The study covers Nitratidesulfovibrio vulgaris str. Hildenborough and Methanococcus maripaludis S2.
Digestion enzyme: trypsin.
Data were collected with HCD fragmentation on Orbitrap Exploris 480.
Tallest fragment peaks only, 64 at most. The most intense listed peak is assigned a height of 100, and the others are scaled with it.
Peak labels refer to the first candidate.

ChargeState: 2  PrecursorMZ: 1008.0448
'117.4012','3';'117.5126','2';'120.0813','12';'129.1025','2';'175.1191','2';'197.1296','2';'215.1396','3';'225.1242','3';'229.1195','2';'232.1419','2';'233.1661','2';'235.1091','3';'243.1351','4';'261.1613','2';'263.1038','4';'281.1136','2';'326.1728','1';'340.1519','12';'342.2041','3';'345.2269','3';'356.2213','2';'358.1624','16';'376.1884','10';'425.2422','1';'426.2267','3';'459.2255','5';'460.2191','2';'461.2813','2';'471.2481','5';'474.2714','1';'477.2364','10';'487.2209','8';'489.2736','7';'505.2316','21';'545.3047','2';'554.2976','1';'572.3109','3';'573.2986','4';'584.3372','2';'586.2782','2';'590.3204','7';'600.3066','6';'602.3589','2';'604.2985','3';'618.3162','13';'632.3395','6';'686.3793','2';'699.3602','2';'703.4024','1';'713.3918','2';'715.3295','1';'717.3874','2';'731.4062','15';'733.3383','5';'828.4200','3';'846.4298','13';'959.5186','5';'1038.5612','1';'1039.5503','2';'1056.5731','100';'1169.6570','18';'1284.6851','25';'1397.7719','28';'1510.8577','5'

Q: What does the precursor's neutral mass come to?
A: It comes to 2014.075 Da, via (m/z − 1.00728) × 2.

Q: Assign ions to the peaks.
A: 175.1191 (y(1) +R) | 232.1419 (y(2) +G) | 345.2269 (y(3) +L) | 474.2714 (y(4) +E) | 545.3047 (y(5) +A) | 632.3395 (y(6) +S) | 1397.7719 (y(13)) | 1510.8577 (y(14) +I) | 243.1351 (b(2) +EL) | 358.1624 (b(3) +D) | 505.2316 (b(4) +F) | 618.3162 (b(5) +I) | 731.4062 (b(6) +L) | 846.4298 (b(7) +D) | 959.5186 (b(8) +I) | 1056.5731 (b(9) +P) | 1169.6570 (b(10) +L) | 1284.6851 (b(11) +D) | 1039.5503 (y(10)-NH3) | 225.1242 (b(2)-H2O) | 340.1519 (b(3)-H2O) | 487.2209 (b(4)-H2O) | 600.3066 (b(5)-H2O) | 713.3918 (b(6)-H2O) | 828.4200 (b(7)-H2O) | 1038.5612 (b(9)-H2O) | 215.1396 (a(2)) | 477.2364 (a(4)) | 590.3204 (a(5)) | 703.4024 (a(6)) | 229.1195 (internal LD) | 233.1661 (internal FI-CO) | 235.1091 (internal DF-CO) | 261.1613 (internal FI) | 263.1038 (internal DF) | 326.1728 (internal DIP) | 342.2041 (internal ILD) | 376.1884 (internal LDF) | 425.2422 (internal PLDV) | 489.2736 (internal LDFI) | 120.0813 (immonium F)

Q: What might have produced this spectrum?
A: ELDFILDIPLDVSAELGR
Reliability: 0.99
Alternatives: n/a

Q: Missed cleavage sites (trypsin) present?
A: No, none.

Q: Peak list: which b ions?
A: b2, b3, b4, b5, b6, b7, b8, b9, b10 and b11.

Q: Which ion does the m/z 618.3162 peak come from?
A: Ion b(5) is the peak at m/z 618.3162: the first 5 residues (ELDFI), charge 1+.

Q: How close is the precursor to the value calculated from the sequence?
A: With a calculated m/z of 1008.0384, the error comes to +6.3 ppm.